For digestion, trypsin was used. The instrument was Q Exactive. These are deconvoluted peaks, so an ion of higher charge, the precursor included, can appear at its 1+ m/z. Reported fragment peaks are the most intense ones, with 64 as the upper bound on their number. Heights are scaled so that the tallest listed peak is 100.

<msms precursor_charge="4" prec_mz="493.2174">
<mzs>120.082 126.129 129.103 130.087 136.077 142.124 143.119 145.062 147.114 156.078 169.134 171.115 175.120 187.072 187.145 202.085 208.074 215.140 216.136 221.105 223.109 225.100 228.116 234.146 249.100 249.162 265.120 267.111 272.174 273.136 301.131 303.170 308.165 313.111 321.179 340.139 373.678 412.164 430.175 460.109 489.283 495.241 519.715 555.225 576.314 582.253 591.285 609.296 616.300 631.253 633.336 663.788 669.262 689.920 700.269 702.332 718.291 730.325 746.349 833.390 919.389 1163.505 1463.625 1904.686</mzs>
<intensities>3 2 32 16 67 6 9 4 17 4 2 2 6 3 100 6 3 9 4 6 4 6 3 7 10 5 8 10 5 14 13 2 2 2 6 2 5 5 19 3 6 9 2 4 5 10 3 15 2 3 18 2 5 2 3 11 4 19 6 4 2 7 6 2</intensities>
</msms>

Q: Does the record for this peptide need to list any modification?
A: The answer is no.

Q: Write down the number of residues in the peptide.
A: It contains 18 residues.

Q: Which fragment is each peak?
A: 147.114 is y1 +K, 234.146 is y2 +S, 321.179 is y3 +S, 495.241 is y5 +SS, 609.296 is y6 +N, 746.349 is y7 +H, 373.678 is y7^2, 833.390 is y8 +S, 1163.505 is y12, 582.253 is y12^2, 663.788 is y13^2 +Y, 1463.625 is y14 +H, 215.140 is b2 +TL, 129.103 is y1-18, 130.087 is y1-17, 216.136 is y2-18, 303.170 is y3-18, 591.285 is y6-18, 187.145 is a2, 145.062 is internal SG, 187.072 is internal GE, 202.085 is internal NS, 225.100 is internal SH, 249.100 is internal EH-18, 267.111 is internal EH, 273.136 is internal HY-28, 301.131 is internal HY, 412.164 is internal YEH-18, 430.175 is internal YEH, 136.077 is imm Y

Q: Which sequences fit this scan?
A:
  TLYEHYSGGESHNSSSSK, firm

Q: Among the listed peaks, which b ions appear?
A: b2.